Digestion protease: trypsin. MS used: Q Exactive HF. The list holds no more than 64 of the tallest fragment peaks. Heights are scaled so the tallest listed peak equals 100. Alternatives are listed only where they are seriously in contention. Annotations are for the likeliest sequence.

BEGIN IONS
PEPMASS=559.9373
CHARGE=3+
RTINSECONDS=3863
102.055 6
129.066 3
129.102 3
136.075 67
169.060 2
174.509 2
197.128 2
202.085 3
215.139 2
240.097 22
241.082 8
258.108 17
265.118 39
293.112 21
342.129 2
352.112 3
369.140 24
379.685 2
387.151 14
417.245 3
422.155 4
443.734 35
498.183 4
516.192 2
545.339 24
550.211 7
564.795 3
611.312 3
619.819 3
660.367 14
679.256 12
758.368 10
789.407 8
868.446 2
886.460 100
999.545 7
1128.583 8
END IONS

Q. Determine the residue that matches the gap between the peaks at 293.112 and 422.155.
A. It works out to 129.043, which fits glutamate (E) (residue mass 129.043).

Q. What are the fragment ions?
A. 886.460 y7, 136.075 immonium Y, 265.118 a2, 443.734 y7++, 369.140 EEQ-H2O internal, 545.339 y4, 240.097 EQ-H2O internal, 293.112 b2, 258.108 EQ internal, 387.151 EEQ internal, 660.367 y5, 679.256 b5, 789.407 y6, 1128.583 y9, 550.211 b4, 999.545 y8, 102.055 immonium E, 422.155 b3, 611.312 PEDLR internal, 129.102 y1-H2O, 564.795 y9++, 619.819 y10-H2O++, 868.446 y7-H2O, 342.129 PED internal, 516.192 EEQE internal

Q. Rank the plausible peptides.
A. YEEQEIPEDLREK - 99%

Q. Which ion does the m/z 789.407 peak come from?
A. m/z 789.407 is due to y6, that is, the last 6 residues (EDLREK), charge 1+.

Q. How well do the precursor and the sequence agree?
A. The calculated m/z comes out at 559.9371, for an error of +0.4 ppm.